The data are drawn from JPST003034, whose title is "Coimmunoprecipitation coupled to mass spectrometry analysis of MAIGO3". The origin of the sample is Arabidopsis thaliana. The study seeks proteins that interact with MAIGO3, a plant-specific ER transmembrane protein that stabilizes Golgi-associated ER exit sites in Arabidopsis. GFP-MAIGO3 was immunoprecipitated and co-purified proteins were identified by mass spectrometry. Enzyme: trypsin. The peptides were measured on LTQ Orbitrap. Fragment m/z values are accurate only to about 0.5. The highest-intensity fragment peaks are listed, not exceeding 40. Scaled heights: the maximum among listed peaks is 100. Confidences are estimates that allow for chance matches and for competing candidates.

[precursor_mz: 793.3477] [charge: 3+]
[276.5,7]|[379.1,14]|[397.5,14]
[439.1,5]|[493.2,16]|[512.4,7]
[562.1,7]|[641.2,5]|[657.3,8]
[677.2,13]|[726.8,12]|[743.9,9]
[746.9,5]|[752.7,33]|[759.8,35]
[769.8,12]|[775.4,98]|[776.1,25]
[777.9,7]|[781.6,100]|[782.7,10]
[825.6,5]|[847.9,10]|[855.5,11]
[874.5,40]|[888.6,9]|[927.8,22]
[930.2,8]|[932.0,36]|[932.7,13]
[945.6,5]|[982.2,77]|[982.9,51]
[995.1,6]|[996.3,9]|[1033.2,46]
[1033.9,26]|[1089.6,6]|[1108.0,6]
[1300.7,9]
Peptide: EALTTDDDDNDDLGTHFNIEK (0.99)
Mods: none
Monoisotopic mass: 2377.0194 Da
Precursor mass error: +0.8 ppm
Marked peaks:
726.8  y19^3
759.8  y13^2
874.5  y15^2
888.6  y7
932.0  y16^2
945.6  y8
982.2  y17^2
1033.2  y18^2
1089.6  y19^2